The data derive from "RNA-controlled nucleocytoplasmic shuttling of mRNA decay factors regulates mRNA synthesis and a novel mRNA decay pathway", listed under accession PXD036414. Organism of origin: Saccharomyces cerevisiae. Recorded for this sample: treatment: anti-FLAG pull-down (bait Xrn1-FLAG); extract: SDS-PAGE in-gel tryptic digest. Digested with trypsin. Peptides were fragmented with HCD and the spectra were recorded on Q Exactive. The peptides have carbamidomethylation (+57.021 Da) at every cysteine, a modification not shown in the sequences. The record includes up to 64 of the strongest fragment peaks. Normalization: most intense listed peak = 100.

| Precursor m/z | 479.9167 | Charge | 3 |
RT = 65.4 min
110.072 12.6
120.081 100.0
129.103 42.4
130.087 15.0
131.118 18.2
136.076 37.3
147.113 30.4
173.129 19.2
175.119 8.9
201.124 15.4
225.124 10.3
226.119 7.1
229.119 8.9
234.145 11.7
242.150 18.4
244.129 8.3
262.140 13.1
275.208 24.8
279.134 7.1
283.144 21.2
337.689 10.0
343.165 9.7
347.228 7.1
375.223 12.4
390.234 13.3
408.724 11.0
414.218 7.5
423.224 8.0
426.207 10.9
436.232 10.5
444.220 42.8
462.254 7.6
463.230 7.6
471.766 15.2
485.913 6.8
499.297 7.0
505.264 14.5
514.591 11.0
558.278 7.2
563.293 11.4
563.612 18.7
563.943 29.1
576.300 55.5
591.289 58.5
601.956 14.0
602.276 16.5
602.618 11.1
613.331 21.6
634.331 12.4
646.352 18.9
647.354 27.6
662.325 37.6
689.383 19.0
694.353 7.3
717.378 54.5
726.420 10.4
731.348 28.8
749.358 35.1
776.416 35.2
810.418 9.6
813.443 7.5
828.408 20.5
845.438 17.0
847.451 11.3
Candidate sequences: {"RGETFASLAN[Deamidated]DKK": 0.99}
Formula: C61H100N18O22; Error: +1.6 ppm; Cleavages seen: 9 of 12; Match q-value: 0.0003; From protein: m7GpppN-mRNA hydrolase (DCP2, P53550); Organism: Saccharomyces cerevisiae; Order not fixed by the main ion series: R1-T4
Ions assigned: [(120.081, "imm. F"), (591.289, "b5"), (576.300, "y5"), (444.220, "b4"), (129.103, "y1-H2O"), (662.325, "b6"), (776.416, "y7"), (749.358, "b7"), (147.113, "y1"), (731.348, "b7-H2O"), (275.208, "y2"), (173.129, "internal SL-CO"), (689.383, "y6"), (201.124, "internal SL"), (130.087, "y1-NH3"), (505.264, "y4"), (390.234, "y3"), (634.331, "a6"), (563.293, "a5"), (847.451, "y8"), (426.207, "b4-H2O"), (244.129, "y4-H2O++")]